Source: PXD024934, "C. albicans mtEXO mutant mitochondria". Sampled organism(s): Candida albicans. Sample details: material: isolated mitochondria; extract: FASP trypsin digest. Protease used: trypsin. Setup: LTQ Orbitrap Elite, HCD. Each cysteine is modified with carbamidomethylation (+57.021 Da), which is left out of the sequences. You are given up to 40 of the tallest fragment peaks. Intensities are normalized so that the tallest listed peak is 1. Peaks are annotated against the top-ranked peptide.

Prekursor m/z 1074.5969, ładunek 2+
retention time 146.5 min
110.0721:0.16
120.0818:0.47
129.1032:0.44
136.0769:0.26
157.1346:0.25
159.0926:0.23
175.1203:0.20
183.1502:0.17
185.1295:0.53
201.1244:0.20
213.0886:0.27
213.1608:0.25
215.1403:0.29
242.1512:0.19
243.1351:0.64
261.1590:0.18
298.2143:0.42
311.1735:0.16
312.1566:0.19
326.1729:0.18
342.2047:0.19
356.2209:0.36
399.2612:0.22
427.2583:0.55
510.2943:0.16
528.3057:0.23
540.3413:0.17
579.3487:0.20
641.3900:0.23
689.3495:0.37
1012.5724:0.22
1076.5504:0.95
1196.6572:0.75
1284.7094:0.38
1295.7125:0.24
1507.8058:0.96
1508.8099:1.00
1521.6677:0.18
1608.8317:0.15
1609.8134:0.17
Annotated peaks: 129.1032 y1-H2O, 157.1346 a2, 185.1295 b2, 261.1590 y2, 298.2143 b3, 312.1566 int PDV, 356.2209 int ILE, 399.2612 a4, 427.2583 b4, 540.3413 b5, 579.3487 int PSPLIA, 641.3900 b6, 689.3495 y6, 1012.5724 y9, 1196.6572 y11, 1507.8058 y14, 1508.8099 y14 iso1
Possible identities:
#1 AILELTPDVPSPLIAIDENK (0.99)
Mods: none
Chemical formula: C97H162N22O32
Calculated monoisotopic mass: 2147.1726 Da
Precursor mass error: +3.1 ppm
Explained intensity: 53%
Stretches of unproven order: A1-I2, P7-V9, P10-S11, P12-I14, A15-E18, N19-K20